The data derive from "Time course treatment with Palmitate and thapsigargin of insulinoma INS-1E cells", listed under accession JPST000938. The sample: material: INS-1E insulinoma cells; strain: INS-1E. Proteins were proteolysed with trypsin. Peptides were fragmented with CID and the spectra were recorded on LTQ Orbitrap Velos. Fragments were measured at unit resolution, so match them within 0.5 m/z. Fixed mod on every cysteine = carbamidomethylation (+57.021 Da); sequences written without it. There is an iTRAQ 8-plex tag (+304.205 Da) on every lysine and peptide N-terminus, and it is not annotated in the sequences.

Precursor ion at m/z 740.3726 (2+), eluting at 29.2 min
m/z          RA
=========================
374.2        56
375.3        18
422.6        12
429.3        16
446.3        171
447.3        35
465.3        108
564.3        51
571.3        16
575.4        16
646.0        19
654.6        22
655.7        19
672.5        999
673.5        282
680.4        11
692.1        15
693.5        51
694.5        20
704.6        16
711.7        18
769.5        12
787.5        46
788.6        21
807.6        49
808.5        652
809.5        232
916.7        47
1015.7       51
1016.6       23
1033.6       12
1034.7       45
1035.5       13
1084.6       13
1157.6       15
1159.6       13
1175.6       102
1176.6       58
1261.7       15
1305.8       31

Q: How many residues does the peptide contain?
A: Residues: 10.

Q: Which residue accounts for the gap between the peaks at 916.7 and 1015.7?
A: A difference of 99.0 is observed; it matches valine (V), residue mass 99.1.

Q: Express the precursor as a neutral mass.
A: 1478.731 Da, obtained as 2 × (m/z − 1.00728).

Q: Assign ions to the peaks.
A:
- y4, 446.3
- y6 +PE, 672.5
- y7 +D, 787.5
- y8 +E, 916.7
- y9 +V, 1015.7
- b1 +C, 465.3
- b2 +V, 564.3
- b3 +E, 693.5
- b4 +D, 808.5
- b6 +PE, 1034.7
- b9 +TGL, 1305.8
- y6-H2O, 654.6
- b8-NH3, 1175.6
- y4 13C, 447.3
- y6 13C, 673.5
- b3 13C, 694.5
- y7 13C, 788.6
- b4 13C, 809.5
- b6 13C, 1035.5
- b8-NH3 13C, 1176.6

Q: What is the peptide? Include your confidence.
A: CVEDPETGLR
Assignment confidence: 0.99

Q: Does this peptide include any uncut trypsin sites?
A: The peptide contains none.

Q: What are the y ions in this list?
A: y4, y6, y7, y8 and y9.

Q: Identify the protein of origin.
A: Plectin (Plec, P30427, Rattus norvegicus), residues 3011 to 3020; the same sequence is also encoded elsewhere (other genes: 1).